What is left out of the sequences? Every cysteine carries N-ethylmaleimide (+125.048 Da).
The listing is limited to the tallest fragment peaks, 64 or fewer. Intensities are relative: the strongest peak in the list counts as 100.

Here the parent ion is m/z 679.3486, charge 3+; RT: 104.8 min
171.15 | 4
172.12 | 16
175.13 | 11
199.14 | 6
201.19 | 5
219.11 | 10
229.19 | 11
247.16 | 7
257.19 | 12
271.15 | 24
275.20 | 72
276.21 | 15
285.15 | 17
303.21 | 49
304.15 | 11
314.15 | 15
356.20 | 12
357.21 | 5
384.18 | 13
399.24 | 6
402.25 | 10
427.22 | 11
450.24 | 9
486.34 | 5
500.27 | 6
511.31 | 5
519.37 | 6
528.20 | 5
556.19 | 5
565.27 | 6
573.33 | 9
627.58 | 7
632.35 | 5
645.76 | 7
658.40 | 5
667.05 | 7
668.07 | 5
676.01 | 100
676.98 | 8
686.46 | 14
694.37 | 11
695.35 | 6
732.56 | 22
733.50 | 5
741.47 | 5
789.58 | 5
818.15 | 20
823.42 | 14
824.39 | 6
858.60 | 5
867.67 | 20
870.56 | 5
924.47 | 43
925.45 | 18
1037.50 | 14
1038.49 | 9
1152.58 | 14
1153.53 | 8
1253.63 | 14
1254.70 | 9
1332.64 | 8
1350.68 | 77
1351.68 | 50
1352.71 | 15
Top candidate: [+42.0106]-LFVGNLPTDITEEDFKR [60%]
Observed mass: 2035.024 Da
Annotated peaks:
175.13: y1
275.20: a2
285.15: b2-H2O or y2-H2O
303.21: y2 or b2
402.25: b3
450.24: y3
500.27: b9^2+
519.37: y8^2+
565.27: y4
573.33: b5
658.40: a6
667.05: y11-H2O^2+
676.01: y11^2+
686.46: b6
694.37: y5
695.35: y5 isotope
732.56: y12^2+
789.58: y13^2+
818.15: y14^2+
823.42: y6
824.39: y6 isotope
867.67: y15^2+ or b15^2+
924.47: y7
925.45: y7 isotope
1037.50: y8
1038.49: y8 isotope
1152.58: y9
1153.53: y9 isotope
1253.63: y10
1254.70: y10 isotope
1332.64: y11-H2O
1350.68: y11
1351.68: y11 isotope

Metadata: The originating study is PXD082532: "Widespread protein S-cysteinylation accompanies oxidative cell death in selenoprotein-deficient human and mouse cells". The study's record names Homo sapiens and Mus musculus. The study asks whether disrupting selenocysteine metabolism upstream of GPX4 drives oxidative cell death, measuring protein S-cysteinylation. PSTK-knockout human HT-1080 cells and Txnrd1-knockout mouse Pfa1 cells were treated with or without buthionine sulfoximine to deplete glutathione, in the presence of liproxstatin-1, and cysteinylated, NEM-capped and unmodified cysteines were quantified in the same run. The peptides come from proteins digested with trypsin. Instrument and fragmentation method: Orbitrap Fusion Lumos, HCD. The fragment scans are low resolution (about ±0.5 m/z).